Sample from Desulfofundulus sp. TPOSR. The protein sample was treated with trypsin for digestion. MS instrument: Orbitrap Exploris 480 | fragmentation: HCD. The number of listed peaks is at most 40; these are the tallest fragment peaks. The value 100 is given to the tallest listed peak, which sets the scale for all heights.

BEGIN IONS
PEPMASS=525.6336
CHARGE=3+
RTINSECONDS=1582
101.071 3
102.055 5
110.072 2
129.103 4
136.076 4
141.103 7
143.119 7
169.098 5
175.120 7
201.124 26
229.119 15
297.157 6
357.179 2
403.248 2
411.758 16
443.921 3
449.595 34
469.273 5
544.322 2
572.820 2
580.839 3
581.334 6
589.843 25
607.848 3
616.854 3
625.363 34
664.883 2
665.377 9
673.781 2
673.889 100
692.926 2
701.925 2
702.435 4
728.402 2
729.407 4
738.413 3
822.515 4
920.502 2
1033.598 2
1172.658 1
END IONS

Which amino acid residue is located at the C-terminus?
That is arginine (R).

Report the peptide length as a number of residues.
Residues: 13.

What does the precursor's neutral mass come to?
Taking the proton mass 1.00728 off the m/z and then multiplying by 3 gives 1573.879 Da.

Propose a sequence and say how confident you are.
VEPAQLDQLLHRR (very strong, 99%)

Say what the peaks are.
ion	m/z
Imm-Q	101.07
Imm-E	102.06
Imm-H	110.07
PA-CO internal	141.10
PA internal	169.10
y1	175.12
a2	201.12
b2	229.12
PAQ internal	297.16
QLD internal	357.18
y6-NH3++	403.25
y6++	411.76
y11+++	449.60
y7++	469.27
y9-H2O++	580.84
y9-NH3++	581.33
y9++	589.84
y10-NH3++	616.85
y10++	625.36
y11-H2O++	664.88
y11-NH3++	665.38
y11++	673.89
y12-H2O++	729.41
y12++	738.41
y6	822.52
y7-NH3	920.50
y8-NH3	1033.60